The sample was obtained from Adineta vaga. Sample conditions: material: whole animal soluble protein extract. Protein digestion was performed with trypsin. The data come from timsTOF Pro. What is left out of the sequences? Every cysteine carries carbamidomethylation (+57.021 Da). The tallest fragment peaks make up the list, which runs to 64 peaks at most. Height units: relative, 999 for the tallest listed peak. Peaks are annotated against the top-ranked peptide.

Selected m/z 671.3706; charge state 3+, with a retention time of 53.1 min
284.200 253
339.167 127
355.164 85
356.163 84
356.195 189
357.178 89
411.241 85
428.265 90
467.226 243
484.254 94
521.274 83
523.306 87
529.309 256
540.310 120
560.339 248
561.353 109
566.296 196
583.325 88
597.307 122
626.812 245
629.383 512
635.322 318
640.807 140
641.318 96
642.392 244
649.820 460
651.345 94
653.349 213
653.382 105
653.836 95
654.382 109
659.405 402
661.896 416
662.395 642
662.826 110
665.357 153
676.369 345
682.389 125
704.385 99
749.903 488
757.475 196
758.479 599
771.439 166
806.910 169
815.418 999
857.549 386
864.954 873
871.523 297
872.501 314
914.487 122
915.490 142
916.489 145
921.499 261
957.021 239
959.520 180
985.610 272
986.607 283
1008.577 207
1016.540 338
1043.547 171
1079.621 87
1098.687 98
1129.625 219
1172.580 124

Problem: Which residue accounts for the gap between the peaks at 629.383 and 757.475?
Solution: The separation is 128.092, consistent with lysine (K) at residue mass 128.095.

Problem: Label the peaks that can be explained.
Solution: 629.383 = y5; 757.475 = y6 +K; 871.523 = y7 +N; 1008.577 = y8 +H; 1079.621 = y9 +A; 540.310 = y9 2+; 676.369 = y12 2+ +NSA; 749.903 = y13 2+ +F; 815.418 = y14 2+ +M; 864.954 = y15 2+ +V; 921.499 = y16 2+ +L; 957.021 = y17 2+ +A; 284.200 = b3 +VAL; 806.910 = y14-NH3 2+; 915.490 = b9-H2O; 665.357 = precursor-H2O 3+; 916.489 = b9-H2O isotope

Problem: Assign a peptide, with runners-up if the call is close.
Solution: VALVMFNSAAHNKPMLIR [very strong]
Probably co-isolated: QNLQVVVQIATK (2+, m/z 670.90): 356.195 = b3; 484.254 = b4; 560.339 = y5; 583.325 = b5; 682.389 = b6; 758.479 = y7; 857.549 = y8; 985.610 = y9; 1098.687 = y10